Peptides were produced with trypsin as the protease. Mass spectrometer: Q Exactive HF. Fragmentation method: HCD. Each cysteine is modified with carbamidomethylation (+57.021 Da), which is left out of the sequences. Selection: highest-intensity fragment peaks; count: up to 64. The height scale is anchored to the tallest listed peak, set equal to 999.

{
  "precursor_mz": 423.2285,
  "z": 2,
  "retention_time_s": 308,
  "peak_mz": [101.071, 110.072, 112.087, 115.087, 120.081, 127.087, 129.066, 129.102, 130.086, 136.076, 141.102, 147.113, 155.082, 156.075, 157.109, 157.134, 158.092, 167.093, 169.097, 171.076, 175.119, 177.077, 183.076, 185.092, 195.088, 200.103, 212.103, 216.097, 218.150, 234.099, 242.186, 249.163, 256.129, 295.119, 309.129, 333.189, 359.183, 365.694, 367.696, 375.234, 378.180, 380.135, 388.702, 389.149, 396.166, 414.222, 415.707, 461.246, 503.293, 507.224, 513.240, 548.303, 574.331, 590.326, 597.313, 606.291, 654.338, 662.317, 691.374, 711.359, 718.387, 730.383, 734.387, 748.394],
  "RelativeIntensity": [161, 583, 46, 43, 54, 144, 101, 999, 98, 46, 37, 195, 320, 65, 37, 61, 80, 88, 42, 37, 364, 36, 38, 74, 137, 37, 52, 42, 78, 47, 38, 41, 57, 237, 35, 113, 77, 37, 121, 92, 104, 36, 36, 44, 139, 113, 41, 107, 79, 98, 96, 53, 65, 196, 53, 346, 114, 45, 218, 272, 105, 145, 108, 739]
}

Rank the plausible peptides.
1) PGTSQSLR - 0.99

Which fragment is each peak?
| m/z | ion |
|---|---|
| 101.071 | imm. Q |
| 112.087 | imm. R-NH3 |
| 127.087 | a2 |
| 155.082 | b2 |
| 157.109 | y1-H2O |
| 158.092 | y1-NH3 |
| 175.119 | y1 |
| 256.129 | b3 |
| 365.694 | y7-H2O++ |
| 375.234 | y3 |
| 414.222 | p-H2O++ |
| 503.293 | y4 |
| 590.326 | y5 |
| 691.374 | y6 |
| 730.383 | y7-H2O |
| 748.394 | y7 |

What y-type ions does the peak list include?
y1, y3, y4, y5, y6 and y7.

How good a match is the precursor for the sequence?
Error in ppm: +2.6 (calculated m/z 423.2274).

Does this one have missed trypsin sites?
There are none.

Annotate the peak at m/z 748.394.
The m/z 748.394 peak is y7, meaning the last 7 residues (GTSQSLR), charge 1+.